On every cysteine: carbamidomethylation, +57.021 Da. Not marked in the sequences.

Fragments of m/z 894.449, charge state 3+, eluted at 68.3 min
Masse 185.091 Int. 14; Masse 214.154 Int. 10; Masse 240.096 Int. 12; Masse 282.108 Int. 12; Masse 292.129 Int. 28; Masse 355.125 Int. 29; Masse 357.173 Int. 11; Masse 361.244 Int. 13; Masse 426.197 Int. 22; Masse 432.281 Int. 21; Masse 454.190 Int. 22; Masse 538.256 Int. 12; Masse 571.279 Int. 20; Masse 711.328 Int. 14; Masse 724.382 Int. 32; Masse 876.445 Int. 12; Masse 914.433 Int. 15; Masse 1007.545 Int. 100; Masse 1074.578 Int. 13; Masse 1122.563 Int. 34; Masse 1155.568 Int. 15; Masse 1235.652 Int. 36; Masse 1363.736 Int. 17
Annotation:
  361.244 y3
  432.281 y4
  724.382 y6
  1007.545 y9
  1122.563 y10
  1235.652 y11
  1363.736 y12
  914.433 b9
  1155.568 b11
  240.096 b3-18
  355.125 b4-18
  454.190 b5-18
  711.328 b7-18
  185.091 int. PS
  292.129 int. YQ
What it could be:
#1 EGADVKEGQQLYQIDPSVYEATLK - 0.90
Modified residues: none; Formula: C118H185N29O42; Theoretical neutral mass: 2680.3232 Da; Backbone bonds with an ion: 9 of 23; Residues the ladder does not order: E1-Q9, Q10-L11, P16-V18, Y19-E20, T22-K24

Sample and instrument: Digested with trypsin. Acquisition details: instrument Q Exactive, fragmentation HCD.